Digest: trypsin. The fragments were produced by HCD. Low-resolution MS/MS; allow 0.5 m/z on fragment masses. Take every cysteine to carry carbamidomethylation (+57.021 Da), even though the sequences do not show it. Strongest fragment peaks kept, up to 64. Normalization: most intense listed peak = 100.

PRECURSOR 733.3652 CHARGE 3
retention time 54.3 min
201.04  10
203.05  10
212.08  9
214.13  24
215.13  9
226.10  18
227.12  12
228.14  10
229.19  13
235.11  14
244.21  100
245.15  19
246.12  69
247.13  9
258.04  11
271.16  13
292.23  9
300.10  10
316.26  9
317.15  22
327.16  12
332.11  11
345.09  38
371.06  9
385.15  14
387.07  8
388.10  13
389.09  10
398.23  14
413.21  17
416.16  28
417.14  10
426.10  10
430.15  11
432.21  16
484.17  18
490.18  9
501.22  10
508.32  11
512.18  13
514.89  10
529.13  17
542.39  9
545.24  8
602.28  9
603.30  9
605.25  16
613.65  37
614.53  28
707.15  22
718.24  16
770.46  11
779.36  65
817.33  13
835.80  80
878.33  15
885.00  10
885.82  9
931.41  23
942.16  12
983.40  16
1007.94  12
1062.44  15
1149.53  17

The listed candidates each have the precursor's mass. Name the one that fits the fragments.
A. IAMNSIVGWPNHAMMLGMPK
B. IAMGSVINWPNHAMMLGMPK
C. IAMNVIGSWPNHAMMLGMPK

Option C: IAMNVIGSWPNHAMMLGMPK. b and y ions that find a matching peak: 12 for A, 10 for B and 15 for C.

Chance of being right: 0.99
Ion assignments: 226.10 y2-H2O | 244.21 y2 | 316.26 b3 | 413.21 b4-NH3 | 430.15 b4 | 432.21 y4 | 512.18 b5-NH3 | 529.13 b5 | 545.24 y5 | 613.65 y11++ | 707.15 y12++ | 779.36 y14++ | 835.80 y15++ | 878.33 y8 | 885.00 y16++ | 942.16 y17++